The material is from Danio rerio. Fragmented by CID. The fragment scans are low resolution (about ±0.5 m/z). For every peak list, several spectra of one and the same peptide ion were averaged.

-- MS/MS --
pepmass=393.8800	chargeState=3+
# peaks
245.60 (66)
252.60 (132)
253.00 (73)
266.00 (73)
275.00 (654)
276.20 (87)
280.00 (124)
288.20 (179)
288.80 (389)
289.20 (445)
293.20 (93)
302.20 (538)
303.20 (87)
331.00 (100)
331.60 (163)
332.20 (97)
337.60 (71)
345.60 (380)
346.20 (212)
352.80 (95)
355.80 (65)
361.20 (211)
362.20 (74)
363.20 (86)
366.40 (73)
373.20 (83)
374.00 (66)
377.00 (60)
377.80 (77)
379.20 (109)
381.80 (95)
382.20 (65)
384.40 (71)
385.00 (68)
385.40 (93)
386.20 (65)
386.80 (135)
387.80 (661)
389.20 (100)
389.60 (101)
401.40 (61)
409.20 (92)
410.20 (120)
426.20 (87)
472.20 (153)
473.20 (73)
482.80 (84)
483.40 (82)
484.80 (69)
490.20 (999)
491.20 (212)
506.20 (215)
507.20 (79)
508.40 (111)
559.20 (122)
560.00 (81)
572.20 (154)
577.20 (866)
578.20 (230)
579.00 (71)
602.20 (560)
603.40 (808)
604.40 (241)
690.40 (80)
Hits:
1. DKDFAIETIK: 90%
Modified residues: none
Chemical formula: C53H86N12O18
Monoisotopic mass: 1178.6183 Da
Backbone bonds with an ion: 4 of 9
Peak labels:
  245.60 y4^2
  289.20 b5^2
  302.20 y5^2
  345.60 b6^2
  361.20 y3
  362.20 y3 13C
  387.80 prec-H2O^3
  410.20 b7^2
  472.20 y4-H2O
  490.20 y4
  491.20 y4 13C
  506.20 b4
  507.20 b4 13C
  559.20 b5-H2O
  577.20 b5
  578.20 b5 13C
  603.40 y5
  604.40 y5 13C
  690.40 b6